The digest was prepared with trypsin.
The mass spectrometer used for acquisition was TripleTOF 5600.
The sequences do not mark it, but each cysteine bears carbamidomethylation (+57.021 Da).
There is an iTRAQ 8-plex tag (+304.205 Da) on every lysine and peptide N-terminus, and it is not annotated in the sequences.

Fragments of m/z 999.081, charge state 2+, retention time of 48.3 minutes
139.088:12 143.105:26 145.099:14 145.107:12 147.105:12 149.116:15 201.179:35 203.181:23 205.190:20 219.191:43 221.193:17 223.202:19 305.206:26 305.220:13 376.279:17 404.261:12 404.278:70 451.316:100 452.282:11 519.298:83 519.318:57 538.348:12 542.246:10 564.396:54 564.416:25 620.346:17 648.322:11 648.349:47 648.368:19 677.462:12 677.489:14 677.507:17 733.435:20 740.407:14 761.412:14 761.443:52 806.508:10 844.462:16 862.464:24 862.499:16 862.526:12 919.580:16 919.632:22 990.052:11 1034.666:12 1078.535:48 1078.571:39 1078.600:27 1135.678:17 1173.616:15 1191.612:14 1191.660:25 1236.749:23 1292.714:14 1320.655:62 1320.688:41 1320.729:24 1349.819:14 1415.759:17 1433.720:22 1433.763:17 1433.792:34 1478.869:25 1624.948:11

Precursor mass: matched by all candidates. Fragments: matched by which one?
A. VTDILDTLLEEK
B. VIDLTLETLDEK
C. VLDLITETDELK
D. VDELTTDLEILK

(D)
b and y ions matched to peaks: 4 for A, 2 for B, 4 for C and 16 for D.

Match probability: 99%
Explained peaks:
451.32 → y1
519.30 → b2
404.28 → b1
564.40 → y2
761.44 → b4
648.35 → b3
1320.69 → b9
1078.57 → b7
1191.66 → b8
1478.87 → y10
1236.75 → y8
1135.68 → y7
1415.76 → b10-H2O
1433.76 → b10
620.35 → a3
376.28 → a1
862.50 → b5
844.46 → b5-H2O
1173.62 → b8-H2O
1349.82 → y9
677.49 → y3